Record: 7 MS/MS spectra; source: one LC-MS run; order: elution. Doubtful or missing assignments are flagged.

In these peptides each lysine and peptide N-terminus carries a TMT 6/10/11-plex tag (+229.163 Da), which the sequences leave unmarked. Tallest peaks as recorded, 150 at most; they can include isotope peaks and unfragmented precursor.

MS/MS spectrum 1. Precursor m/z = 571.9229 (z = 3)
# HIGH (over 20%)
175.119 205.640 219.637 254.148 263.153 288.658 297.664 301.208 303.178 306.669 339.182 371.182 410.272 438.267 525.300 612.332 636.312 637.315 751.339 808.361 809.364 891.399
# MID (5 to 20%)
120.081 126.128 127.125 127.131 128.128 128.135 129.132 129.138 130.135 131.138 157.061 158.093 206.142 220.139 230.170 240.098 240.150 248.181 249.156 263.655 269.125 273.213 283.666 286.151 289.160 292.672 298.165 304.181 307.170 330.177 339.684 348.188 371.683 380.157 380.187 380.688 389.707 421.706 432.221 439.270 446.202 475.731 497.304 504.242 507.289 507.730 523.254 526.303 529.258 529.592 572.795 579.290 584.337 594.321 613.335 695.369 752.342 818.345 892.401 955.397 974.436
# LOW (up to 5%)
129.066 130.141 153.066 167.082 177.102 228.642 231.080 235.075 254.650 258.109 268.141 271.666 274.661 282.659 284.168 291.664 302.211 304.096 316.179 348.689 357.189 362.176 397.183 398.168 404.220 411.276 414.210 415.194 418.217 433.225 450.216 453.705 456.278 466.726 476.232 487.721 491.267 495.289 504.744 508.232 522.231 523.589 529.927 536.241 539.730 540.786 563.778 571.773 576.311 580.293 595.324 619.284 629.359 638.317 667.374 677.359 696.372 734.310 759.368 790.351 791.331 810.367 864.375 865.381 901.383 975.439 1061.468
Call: AHSSM[Oxidation]M[Oxidation]GDGFEQR
How sure: near certain
Mods: oxidation on M5 and oxidation on M6
Elemental formula: C66[13C]4H109N20[15N]O25S2
Intensity explained: 72%
From protein: Phosphoglycerate kinase (Pgk, Q01604)
Assigned peaks: imm(F) (120.081) | reporter (126.128) | reporter (127.125) | reporter (127.131) | reporter (128.128) | reporter (128.135) | reporter (129.132) | reporter (129.138) | reporter (130.135) | reporter (130.141) | reporter (131.138) | y_1-NH3 (158.093) | y_1 (175.119) | b_2^2 (219.637) | b_2^2+i (220.139) | tag ion (230.170) | int(SM[Oxidation]) (235.075) | int(EQ-H2O) (240.098) | b_3-H2O^2 (254.148) | b_3-H2O^2+i (254.650) | int(EQ) (258.109) | b_3^2 (263.153) | b_3^2+i (263.655) | a_1 (273.213) | y_2-NH3 (286.151) | b_4-H2O^2 (297.664) | b_4-H2O^2+i (298.165) | b_1 (301.208) | b_1+i (302.211) | y_2 (303.178) | y_2+i (304.181) | b_4^2 (306.669) | b_4^2+i (307.170) | b_5-H2O^2 (371.182) | b_5-H2O^2+i (371.683) | b_5^2 (380.187) | b_5^2+i (380.688) | a_2 (410.272) | a_2+i (411.276) | y_3-H2O (414.210) | y_3-NH3 (415.194) | y_3 (432.221) | y_3+i (433.225) | b_2 (438.267) | b_2+i (439.270) | b_6^2 (453.705) | a_3 (497.304) | b_3-H2O (507.289) | b_3 (525.300) | b_3+i (526.303) | b_8^2 (539.730) | y_4 (579.290) | y_4+i (580.293) | a_4 (584.337) | b_4-H2O (594.321) | b_4-H2O+i (595.324) | b_4 (612.332) | b_4+i (613.335) | y_5-NH3 (619.284) | y_5 (636.312) | y_5+i (637.315) | y_5+2i (638.317) | b_5-CH4SO (695.369) | b_5-CH4SO+i (696.372) | y_6-NH3 (734.310) | y_6 (751.339) | y_6+i (752.342) | b_5 (759.368) | y_7-H2O (790.351) | y_7-NH3 (791.331) | y_7 (808.361) | y_7+i (809.364) | y_7+2i (810.367) | y_8-CH4SO (891.399) | y_8-CH4SO+i (892.401) | y_8 (955.397)

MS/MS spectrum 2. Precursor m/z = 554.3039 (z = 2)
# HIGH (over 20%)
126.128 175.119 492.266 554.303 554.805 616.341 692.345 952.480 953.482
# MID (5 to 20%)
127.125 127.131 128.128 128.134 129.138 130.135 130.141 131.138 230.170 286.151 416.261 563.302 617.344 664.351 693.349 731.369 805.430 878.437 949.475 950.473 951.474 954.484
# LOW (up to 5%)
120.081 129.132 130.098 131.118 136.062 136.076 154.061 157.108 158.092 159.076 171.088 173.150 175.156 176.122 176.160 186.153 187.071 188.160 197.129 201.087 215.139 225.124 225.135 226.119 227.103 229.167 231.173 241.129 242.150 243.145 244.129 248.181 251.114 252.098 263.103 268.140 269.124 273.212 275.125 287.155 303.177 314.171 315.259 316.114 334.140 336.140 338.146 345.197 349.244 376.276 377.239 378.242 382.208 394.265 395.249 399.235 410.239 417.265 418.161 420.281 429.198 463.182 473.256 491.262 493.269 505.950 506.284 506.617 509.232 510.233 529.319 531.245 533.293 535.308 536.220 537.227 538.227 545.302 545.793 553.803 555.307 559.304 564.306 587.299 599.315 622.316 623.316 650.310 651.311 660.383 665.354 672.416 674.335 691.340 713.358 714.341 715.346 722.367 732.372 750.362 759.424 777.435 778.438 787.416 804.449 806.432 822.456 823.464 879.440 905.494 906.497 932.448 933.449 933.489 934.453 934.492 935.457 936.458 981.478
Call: FEGEIQR
How sure: toss-up
Next best: FEEGIQR (long shot)
Assigned peaks for the first candidate: imm(F) (120.081) | reporter (126.128) | reporter (127.125) | reporter (127.131) | reporter (128.128) | reporter (128.134) | reporter (129.132) | reporter (129.138) | reporter (130.135) | reporter (130.141) | reporter (131.138) | y_1-H2O (157.108) | y_1-NH3 (158.092) | int(EG-CO) (159.076) | y_1 (175.119) | y_1+i (176.122) | int(EG) (187.071) | tag ion (230.170) | tag ion+i (231.173) | int(IQ) (242.150) | y_2-NH3 (286.151) | y_2-NH3+i (287.155) | y_2 (303.177) | int(EGE) (316.114) | a_1 (349.244) | b_1 (377.239) | b_1+i (378.242) | y_3-NH3 (399.235) | y_3 (416.261) | y_3+i (417.265) | int(EGEI) (429.198) | b_2 (506.284) | a_3 (535.308) | y_4 (545.302) | precursor-NH3^2 (545.793) | precursor^2 (554.303) | precursor^2+i (554.805) | precursor^2+2i (555.307) | b_3 (563.302) | b_3+i (564.306) | a_4 (664.351) | a_4+i (665.354) | b_4-H2O (674.335) | b_4 (692.345) | b_4+i (693.349) | y_6-H2O (713.358) | y_6-NH3 (714.341) | y_6-NH3+i (715.346) | y_6 (731.369) | y_6+i (732.372) | a_5 (777.435) | a_5+i (778.438) | b_5-H2O (787.416) | b_5 (805.430) | b_5+i (806.432) | a_6 (905.494) | a_6+i (906.497) | b_6 (933.489) | b_6+i (934.492)

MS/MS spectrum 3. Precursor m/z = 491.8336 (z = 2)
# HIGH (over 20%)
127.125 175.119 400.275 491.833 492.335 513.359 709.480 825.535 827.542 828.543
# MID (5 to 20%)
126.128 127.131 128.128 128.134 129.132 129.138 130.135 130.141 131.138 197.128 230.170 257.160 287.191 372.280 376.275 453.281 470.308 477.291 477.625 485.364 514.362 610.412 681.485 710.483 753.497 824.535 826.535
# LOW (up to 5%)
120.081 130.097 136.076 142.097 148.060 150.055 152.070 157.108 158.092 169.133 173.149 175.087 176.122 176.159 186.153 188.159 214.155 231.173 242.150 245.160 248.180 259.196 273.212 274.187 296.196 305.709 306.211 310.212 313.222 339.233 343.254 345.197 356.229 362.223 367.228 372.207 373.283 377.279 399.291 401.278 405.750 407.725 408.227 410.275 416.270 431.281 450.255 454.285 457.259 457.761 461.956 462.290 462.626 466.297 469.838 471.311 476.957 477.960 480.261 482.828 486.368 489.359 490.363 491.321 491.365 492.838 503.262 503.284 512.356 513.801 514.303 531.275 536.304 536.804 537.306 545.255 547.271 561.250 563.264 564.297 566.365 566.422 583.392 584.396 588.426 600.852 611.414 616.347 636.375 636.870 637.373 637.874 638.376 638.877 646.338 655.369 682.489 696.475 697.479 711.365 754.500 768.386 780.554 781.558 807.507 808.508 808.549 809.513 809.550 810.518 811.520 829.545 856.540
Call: IVAPVVR
How sure: toss-up
Assigned peaks: reporter (126.128) | reporter (127.125) | reporter (127.131) | reporter (128.128) | reporter (128.134) | reporter (129.132) | reporter (129.138) | reporter (130.135) | reporter (130.141) | reporter (131.138) | y_1-H2O (157.108) | y_1-NH3 (158.092) | y_1 (175.119) | y_1+i (176.122) | tag ion (230.170) | tag ion+i (231.173) | y_2-NH3 (257.160) | y_2 (274.187) | int(PVV) (296.196) | b_1 (343.254) | y_3-NH3 (356.229) | y_4-NH3 (453.281) | y_4-NH3+i (454.285) | y_4 (470.308) | y_4+i (471.311) | precursor-H2O^2 (482.828) | a_3 (485.364) | a_3+i (486.368) | precursor^2 (491.833) | precursor^2+i (492.335) | precursor^2+2i (492.838) | b_3 (513.359) | b_3+i (514.362) | b_4 (610.412) | b_4+i (611.414) | a_5 (681.485) | a_5+i (682.489) | b_5 (709.480) | b_5+i (710.483) | a_6 (780.554) | a_6+i (781.558) | b_6 (808.549) | b_6+i (809.550)

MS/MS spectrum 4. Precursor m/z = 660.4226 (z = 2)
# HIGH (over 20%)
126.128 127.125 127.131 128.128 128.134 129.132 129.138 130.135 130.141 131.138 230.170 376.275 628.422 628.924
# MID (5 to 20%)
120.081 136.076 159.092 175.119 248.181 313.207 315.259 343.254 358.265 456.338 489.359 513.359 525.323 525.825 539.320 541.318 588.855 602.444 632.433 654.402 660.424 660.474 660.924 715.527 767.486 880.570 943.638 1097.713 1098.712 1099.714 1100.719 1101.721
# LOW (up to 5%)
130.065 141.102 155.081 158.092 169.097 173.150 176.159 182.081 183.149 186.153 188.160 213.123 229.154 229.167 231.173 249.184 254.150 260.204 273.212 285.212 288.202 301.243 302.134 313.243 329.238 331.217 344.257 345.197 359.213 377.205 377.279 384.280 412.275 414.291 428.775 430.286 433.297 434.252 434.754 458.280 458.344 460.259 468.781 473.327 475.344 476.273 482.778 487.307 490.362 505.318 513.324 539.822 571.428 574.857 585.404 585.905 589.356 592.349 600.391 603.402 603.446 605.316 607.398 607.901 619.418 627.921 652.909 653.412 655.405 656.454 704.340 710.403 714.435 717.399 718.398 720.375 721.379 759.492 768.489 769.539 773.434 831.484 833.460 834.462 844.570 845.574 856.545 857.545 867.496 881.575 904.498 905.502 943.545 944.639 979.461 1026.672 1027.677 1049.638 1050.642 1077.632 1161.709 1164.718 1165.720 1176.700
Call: M[Oxidation]VELLIK
How sure: very likely
Mods: oxidation on M1
Elemental formula: C55[13C]8H112N10[15N]2O15S
Intensity explained: 61%
From protein: Ankyrin (Ank, Q24241)
Assigned peaks: reporter (126.128) | reporter (127.125) | reporter (127.131) | reporter (128.128) | reporter (128.134) | reporter (129.132) | reporter (129.138) | reporter (130.135) | reporter (130.141) | reporter (131.138) | tag ion (230.170) | tag ion+i (231.173) | y_4^2 (358.265) | y_1 (376.275) | b_1 (377.205) | y_1+i (377.279) | b_2-CH4SO (412.275) | b_2 (476.273) | y_2 (489.359) | y_2+i (490.362) | b_3-CH4SO (541.318) | y_3 (602.444) | y_3+i (603.446) | b_3 (605.316) | precursor-CH4SO^2 (628.422) | precursor-CH4SO^2+i (628.924) | b_4-CH4SO (654.402) | b_4-CH4SO+i (655.405) | precursor^2 (660.424) | precursor^2+i (660.924) | y_4 (715.527) | b_5-CH4SO (767.486) | b_5-CH4SO+i (768.489) | b_5 (831.484) | y_5 (844.570) | y_5+i (845.574) | b_6-CH4SO (880.570) | b_6-CH4SO+i (881.575) | y_6 (943.638) | y_6+i (944.639)

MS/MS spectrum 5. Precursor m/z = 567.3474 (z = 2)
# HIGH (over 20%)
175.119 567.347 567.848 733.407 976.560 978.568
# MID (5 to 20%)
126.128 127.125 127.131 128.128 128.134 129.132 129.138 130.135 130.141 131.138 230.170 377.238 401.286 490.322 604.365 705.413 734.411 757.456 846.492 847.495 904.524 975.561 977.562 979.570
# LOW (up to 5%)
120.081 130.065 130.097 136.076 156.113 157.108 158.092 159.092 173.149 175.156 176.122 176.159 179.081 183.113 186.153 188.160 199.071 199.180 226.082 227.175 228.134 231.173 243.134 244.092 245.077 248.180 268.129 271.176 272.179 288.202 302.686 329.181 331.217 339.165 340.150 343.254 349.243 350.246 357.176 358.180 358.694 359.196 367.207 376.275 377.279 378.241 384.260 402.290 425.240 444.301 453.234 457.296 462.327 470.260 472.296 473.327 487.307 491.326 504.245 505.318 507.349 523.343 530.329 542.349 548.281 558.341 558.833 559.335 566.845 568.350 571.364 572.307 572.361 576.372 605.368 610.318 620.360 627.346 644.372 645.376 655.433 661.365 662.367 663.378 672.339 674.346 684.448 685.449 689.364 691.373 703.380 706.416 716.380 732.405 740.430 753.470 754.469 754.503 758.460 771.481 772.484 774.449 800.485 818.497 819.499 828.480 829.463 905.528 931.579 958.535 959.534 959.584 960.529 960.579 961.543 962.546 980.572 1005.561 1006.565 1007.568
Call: FLNELIR
How sure: very likely
Mods: only the fixed ones
Elemental formula: C50[13C]4H89N12[15N]O13
Intensity explained: 74%
From protein: Golgi-localized, gamma-adaptin ear containing, ARF binding protein (Gga, Q9W329)
Assigned peaks: imm(F) (120.081) | reporter (126.128) | reporter (127.125) | reporter (127.131) | reporter (128.128) | reporter (128.134) | reporter (129.132) | reporter (129.138) | reporter (130.135) | reporter (130.141) | reporter (131.138) | y_1-H2O (157.108) | y_1-NH3 (158.092) | y_1 (175.119) | y_1+i (176.122) | int(LI-CO) (199.180) | int(NE-H2O) (226.082) | int(LI) (227.175) | int(LN) (228.134) | tag ion (230.170) | tag ion+i (231.173) | int(EL) (243.134) | int(NE) (244.092) | y_2-NH3 (271.176) | y_2-NH3+i (272.179) | y_2 (288.202) | int(LNE-H2O) (339.165) | a_1 (349.243) | a_1+i (350.246) | int(LNE) (357.176) | int(LNE)+i (358.180) | b_1 (377.238) | b_1+i (378.241) | y_3-NH3 (384.260) | y_3 (401.286) | y_3+i (402.290) | a_2 (462.327) | int(LNEL) (470.260) | b_2 (490.322) | b_2+i (491.326) | y_4 (530.329) | precursor-H2O^2 (558.341) | precursor-NH3^2 (558.833) | precursor-NH3^2+i (559.335) | precursor^2 (567.347) | precursor^2+i (567.848) | precursor^2+2i (568.350) | a_3 (576.372) | b_3 (604.365) | b_3+i (605.368) | y_5-NH3 (627.346) | y_5 (644.372) | y_5+i (645.376) | a_4 (705.413) | a_4+i (706.416) | b_4-NH3 (716.380) | b_4 (733.407) | b_4+i (734.411) | y_6-NH3 (740.430) | y_6 (757.456) | y_6+i (758.460) | a_5 (818.497) | a_5+i (819.499) | b_5-H2O (828.480) | b_5-NH3 (829.463) | b_5 (846.492) | b_5+i (847.495) | a_6 (931.579) | b_6 (959.584) | b_6+i (960.579)

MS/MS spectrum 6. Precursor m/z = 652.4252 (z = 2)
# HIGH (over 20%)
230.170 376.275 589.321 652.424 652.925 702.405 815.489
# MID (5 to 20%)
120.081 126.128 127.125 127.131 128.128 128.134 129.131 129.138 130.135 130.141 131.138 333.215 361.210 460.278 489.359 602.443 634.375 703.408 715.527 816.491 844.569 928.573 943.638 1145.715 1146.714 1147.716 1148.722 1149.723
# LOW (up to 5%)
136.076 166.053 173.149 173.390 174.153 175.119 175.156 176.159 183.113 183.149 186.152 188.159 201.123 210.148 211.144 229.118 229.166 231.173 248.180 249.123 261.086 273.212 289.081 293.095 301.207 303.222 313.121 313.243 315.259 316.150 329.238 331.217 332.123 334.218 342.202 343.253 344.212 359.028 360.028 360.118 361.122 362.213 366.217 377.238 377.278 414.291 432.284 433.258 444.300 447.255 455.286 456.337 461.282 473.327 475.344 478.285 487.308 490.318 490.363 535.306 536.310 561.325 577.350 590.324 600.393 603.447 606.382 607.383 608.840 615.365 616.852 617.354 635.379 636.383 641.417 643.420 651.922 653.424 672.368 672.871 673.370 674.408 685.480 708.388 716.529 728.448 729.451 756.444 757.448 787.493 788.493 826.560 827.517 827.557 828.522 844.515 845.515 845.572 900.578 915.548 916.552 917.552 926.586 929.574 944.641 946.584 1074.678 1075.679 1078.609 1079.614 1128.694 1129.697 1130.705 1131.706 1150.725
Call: MVELLIK
How sure: very likely
Mods: only the fixed ones
Elemental formula: C55[13C]8H112N10[15N]2O14S
Intensity explained: 78%
From protein: Ankyrin (Ank, Q24241)
Assigned peaks: reporter (126.128) | reporter (127.125) | reporter (127.131) | reporter (128.128) | reporter (128.134) | reporter (129.131) | reporter (129.138) | reporter (130.135) | reporter (130.141) | reporter (131.138) | int(VE-CO) (201.123) | int(VE) (229.118) | tag ion (230.170) | tag ion+i (231.173) | a_1 (333.215) | a_1+i (334.218) | int(VEL) (342.202) | b_1 (361.210) | b_1+i (362.213) | y_1 (376.275) | y_1+i (377.278) | a_2 (432.284) | int(VELL) (455.286) | b_2 (460.278) | b_2+i (461.282) | y_2 (489.359) | y_2+i (490.363) | a_3 (561.325) | b_3 (589.321) | b_3+i (590.324) | y_3 (602.443) | y_3+i (603.447) | precursor-H2O^2 (643.420) | precursor^2 (652.424) | precursor^2+i (652.925) | precursor^2+2i (653.424) | a_4 (674.408) | b_4 (702.405) | b_4+i (703.408) | y_4 (715.527) | y_4+i (716.529) | a_5 (787.493) | a_5+i (788.493) | b_5 (815.489) | b_5+i (816.491) | y_5-H2O (826.560) | y_5 (844.569) | y_5+i (845.572) | a_6 (900.578) | b_6 (928.573) | b_6+i (929.574) | y_6 (943.638) | y_6+i (944.641)

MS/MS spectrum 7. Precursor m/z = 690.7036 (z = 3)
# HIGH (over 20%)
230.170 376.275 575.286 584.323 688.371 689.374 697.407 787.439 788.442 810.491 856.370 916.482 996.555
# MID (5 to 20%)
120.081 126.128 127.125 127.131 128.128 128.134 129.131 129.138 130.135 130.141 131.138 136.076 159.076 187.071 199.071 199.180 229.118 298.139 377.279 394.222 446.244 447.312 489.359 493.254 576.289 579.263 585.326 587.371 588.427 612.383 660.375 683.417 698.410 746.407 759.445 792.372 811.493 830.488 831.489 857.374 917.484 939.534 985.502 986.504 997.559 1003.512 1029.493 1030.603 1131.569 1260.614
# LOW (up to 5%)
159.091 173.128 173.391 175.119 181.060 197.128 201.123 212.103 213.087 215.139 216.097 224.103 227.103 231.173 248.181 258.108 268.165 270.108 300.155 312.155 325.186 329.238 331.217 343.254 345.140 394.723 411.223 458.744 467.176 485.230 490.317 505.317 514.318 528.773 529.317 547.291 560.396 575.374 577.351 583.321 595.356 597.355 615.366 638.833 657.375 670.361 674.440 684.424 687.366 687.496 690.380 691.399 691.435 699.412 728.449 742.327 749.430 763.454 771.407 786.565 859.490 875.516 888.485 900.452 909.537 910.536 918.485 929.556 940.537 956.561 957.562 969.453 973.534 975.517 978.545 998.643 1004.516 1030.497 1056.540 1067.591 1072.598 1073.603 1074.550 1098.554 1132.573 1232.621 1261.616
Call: M[Oxidation]DSYNLATVFAPNILR
How sure: very likely
Mods: oxidation on M1
Elemental formula: C90[13C]4H149N22[15N]O27S
Intensity explained: 24%
From protein: Rho GTPase activating protein at 102A, isoform D (RhoGAP102A, H9XVN1)
Assigned peaks: imm(F) (120.081) | reporter (126.128) | reporter (127.125) | reporter (127.131) | reporter (128.128) | reporter (128.134) | reporter (129.131) | reporter (129.138) | reporter (130.135) | reporter (130.141) | reporter (131.138) | imm(Y) (136.076) | y_1 (175.119) | tag ion (230.170) | tag ion+i (231.173) | b_3 (579.263) | y_5-NH3 (595.356) | y_5 (612.383) | y_6 (683.417) | y_6+i (684.424) | b_4 (742.327) | b_5-CH4SO (792.372) | y_7 (830.488) | y_7+i (831.489) | b_5 (856.370) | b_5+i (857.374) | y_8 (929.556) | b_6 (969.453) | y_9 (1030.603)

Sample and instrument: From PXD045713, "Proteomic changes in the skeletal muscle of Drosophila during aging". Sample origin: Drosophila melanogaster. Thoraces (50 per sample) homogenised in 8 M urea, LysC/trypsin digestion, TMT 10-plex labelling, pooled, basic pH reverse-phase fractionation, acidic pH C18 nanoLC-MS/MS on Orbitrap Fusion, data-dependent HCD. Conditions of this sample: run type: fraction series; strain: w1118; material: thorax (skeletal muscle), male; mixed conditions: age 1 week and 8 weeks; fraction: 10. Proteins were digested with trypsin. Fragmentation: HCD; instrument: Orbitrap Fusion.